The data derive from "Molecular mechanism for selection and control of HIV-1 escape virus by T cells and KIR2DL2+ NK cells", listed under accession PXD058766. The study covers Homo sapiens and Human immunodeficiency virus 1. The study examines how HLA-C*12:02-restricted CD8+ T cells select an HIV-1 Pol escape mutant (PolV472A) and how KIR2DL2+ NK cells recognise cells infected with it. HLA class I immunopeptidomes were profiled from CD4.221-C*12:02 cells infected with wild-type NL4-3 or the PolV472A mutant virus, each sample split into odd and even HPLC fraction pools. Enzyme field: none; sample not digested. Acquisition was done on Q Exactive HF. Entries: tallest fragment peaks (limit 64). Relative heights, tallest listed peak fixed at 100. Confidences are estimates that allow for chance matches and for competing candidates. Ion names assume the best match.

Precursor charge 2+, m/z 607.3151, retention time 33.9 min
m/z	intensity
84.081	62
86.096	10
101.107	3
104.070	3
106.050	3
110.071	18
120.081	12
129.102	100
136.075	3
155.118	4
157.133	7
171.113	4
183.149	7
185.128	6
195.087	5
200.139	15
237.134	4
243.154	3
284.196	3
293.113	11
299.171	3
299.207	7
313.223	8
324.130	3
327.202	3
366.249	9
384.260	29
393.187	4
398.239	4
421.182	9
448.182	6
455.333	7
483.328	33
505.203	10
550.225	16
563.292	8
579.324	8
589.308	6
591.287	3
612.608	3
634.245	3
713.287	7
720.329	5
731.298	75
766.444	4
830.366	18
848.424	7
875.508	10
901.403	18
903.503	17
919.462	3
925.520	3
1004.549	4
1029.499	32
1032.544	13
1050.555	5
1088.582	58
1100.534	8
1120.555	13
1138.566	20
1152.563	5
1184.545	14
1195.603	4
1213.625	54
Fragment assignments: 448.182 [y3]; 505.203 [y4]; 634.245 [y5]; 731.298 [y6]; 830.366 [y7]; 901.403 [y8]; 1029.499 [y9]; 1100.534 [y10]; 185.128 [b2]; 313.223 [b3]; 384.260 [b4]; 483.328 [b5]; 766.444 [b8]; 903.503 [b9]; 1032.544 [b10]; 293.113 [y2-H2O]; 713.287 [y6-H2O]; 366.249 [b4-H2O]; 157.133 [a2]; 455.333 [a5]; 875.508 [a9]; 1004.549 [a10]; 1213.625 [prec]; 171.113 [AV internal]; 195.087 [GH internal]; 200.139 [AK internal]; 299.207 [KAV internal]; 324.130 [EGH internal]; 421.182 [PEGH internal]; 550.225 [PEGHE internal]; 84.081 [immonium K-NH3]; 86.096 [immonium L/I]; 101.107 [immonium K]; 110.071 [immonium H]; 136.075 [immonium Y]
Sequences that fit:
- LAKAVPEGHEY (confidence 99%)
Modified residues: none
Formula: C55H84N14O17
Calculated mass: 1212.6139 Da
Precursor mass error: +1.4 ppm
Explained intensity: 63%
Bond coverage: 10 of 10
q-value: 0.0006
Protein match: Non-receptor tyrosine-protein kinase TYK2 (TYK2, P29597)
Protein positions: 1044-1054
Residues the ladder does not order: none